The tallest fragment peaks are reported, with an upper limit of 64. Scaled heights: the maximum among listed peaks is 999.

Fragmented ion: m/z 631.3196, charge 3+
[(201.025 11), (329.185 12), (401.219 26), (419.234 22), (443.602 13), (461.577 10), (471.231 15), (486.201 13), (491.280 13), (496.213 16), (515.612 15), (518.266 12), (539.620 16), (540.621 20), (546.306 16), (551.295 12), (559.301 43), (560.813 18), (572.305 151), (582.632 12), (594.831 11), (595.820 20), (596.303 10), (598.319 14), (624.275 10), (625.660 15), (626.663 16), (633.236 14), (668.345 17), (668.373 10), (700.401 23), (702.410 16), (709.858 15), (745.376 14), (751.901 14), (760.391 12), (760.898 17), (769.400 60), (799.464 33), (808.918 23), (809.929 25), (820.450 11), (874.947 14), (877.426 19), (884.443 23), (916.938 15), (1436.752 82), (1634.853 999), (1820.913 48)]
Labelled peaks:
| m/z | ion |
|---|---|
| 572.305 | y6 |
| 700.401 | y7 |
| 799.464 | y8 |
| 559.301 | y10 2+ |
| 594.831 | y11 2+ |
| 668.345 | y12 2+ |
| 1436.752 | y13 |
| 769.400 | y14 2+ |
| 1634.853 | y15 |
| 1820.913 | y17 |
| 329.185 | y3-H2O |
| 760.391 | y14-H2O 2+ |
| 760.898 | y14-NH3 2+ |
| 808.918 | y15-H2O 2+ |
| 625.660 | p-NH3 3+ |
| 546.306 | internal W[Trp->Kynurenin]QVK |
Shortlist:
* AGEPTTFAW[Trp->Kynurenin]QVKPGAEAK - 90%
Modified residues: oxidation to kynurenine on W9
Chemical formula: C85H130N22O27
Share of listed intensity explained: 76%
Cleavages seen: 10 of 17
Protein: Stalk-specific protein X (stpX, A0A0H3C927)
Residues: 285-302
Taxon: Caulobacter vibrioides
Observed mass: 1890.937 Da
Residues the ladder does not order: G2-E3, W9-Q10, P13-K18

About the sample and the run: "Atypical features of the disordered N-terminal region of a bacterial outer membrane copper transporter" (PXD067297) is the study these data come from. The sample was obtained from Caulobacter vibrioides NA1000. Conditions of this sample: strain: NA1000; medium: PYE. The enzyme used for digestion was trypsin. Acquired on timsTOF Pro.